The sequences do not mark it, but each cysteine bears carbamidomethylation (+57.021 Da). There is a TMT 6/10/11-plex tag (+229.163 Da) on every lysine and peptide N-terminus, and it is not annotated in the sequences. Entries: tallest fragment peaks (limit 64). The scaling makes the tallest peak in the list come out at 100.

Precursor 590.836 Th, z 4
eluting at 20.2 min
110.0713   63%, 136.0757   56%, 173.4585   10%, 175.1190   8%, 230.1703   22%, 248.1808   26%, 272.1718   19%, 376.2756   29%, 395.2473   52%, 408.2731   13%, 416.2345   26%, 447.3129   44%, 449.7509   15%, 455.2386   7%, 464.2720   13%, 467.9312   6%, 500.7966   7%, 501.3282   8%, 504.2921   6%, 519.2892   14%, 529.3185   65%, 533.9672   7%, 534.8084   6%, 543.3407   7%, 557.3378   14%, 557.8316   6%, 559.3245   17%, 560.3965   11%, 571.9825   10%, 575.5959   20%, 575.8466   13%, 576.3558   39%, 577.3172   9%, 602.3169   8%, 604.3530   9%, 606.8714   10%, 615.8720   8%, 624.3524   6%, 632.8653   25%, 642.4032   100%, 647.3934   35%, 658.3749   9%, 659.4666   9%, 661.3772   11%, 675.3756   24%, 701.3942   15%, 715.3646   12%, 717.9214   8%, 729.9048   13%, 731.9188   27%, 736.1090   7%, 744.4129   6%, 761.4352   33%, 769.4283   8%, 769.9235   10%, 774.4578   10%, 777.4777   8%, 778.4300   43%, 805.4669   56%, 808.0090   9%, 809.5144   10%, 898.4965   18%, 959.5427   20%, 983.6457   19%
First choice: ADIIYPGHGPVIHNAEAK, high
Elemental formula: C102[13C]8H172N26[15N]2O29
Matched intensity: 70%
Bonds covered: 15 of 17
Protein's organism: Homo sapiens
Measured neutral mass: 2359.315 Da
Peak identities: {"y1": 376.2756, "y2": 447.3129, "y3": 576.3558, "y4": 647.3934, "y5": 761.4352, "y6": 898.4965, "y6 2+": 449.7509, "y9 2+": 604.3530, "y10 2+": 632.8653, "y11 2+": 701.3942, "y11 3+": 467.9312, "y12 2+": 729.9048, "y13 2+": 778.4300, "y13 3+": 519.2892, "b2": 416.2345, "b3": 529.3185, "b4": 642.4032, "b5": 805.4669, "b7": 959.5427, "b9 2+": 577.3172, "b11 2+": 675.3756, "b12 2+": 731.9188, "b13 3+": 533.9672, "b14 3+": 571.9825, "y3-NH3": 559.3245, "y5-NH3": 744.4129, "y10-NH3 2+": 624.3524, "y13-H2O 2+": 769.4283, "y13-NH3 2+": 769.9235, "a3": 501.3282, "imm. H": 110.0713, "imm. Y": 136.0757, "intact tag": 230.1703}

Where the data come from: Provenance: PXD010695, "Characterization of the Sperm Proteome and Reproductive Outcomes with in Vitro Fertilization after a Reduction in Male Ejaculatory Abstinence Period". Species: Homo sapiens. Sample conditions: material: sperm from semen; clinical group: normal. The proteins were cleaved with trypsin. Instrument: Orbitrap Fusion; fragmentation: HCD.